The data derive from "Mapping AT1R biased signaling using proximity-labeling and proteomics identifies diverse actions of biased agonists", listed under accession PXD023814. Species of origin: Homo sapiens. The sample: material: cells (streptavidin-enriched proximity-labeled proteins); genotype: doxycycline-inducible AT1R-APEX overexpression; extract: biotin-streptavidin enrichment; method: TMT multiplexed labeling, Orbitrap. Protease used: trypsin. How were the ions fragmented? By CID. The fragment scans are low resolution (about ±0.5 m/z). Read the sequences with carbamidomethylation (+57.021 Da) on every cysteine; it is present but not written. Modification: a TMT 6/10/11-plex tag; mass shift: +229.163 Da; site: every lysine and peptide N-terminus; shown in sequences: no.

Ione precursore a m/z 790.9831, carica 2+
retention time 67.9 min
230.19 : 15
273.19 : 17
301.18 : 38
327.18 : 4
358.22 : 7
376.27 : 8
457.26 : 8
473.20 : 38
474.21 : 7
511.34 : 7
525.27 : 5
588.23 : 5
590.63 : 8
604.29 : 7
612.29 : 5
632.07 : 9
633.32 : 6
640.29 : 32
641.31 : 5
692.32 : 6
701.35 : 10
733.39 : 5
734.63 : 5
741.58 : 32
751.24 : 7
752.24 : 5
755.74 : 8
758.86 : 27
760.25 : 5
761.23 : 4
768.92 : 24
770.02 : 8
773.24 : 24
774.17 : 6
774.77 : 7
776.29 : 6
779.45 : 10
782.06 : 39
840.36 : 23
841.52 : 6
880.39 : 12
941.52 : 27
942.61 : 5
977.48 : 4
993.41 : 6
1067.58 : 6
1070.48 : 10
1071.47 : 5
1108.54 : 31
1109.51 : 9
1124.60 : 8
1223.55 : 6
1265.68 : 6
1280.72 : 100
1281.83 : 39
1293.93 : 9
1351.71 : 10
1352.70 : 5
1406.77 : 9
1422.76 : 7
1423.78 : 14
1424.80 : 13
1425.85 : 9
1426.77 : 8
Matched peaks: 840.36 [y7] | 941.52 [y8 +T] | 1070.48 [y9 +E] | 1280.72 [y11 +PL] | 301.18 [b1 +A] | 511.34 [b3 +PL] | 640.29 [b4 +E] | 741.58 [b5 +T] | 1067.58 [b8 +PTQ] | 1293.93 [b10 +LL] | 1406.77 [b11 +L] | 632.07 [y11-H2O++] | 273.19 [a1] | 612.29 [a4] | 1265.68 [a10] | 782.06 [p-H2O++] | 641.31 [b4 iso1] | 841.52 [y7 iso1] | 942.61 [y8 iso1] | 1071.47 [y9 iso1] | 1281.83 [y11 iso1]
Best match: APLETPTQLLLR
How sure: 0.99
Mods: only the fixed ones; Molecular formula: C69[13C]4H126N17[15N]O20; Monoisotopic mass: 1579.9500 Da; Protein's organism: Homo sapiens; Stretches of unproven order: P2-L3, P6-Q8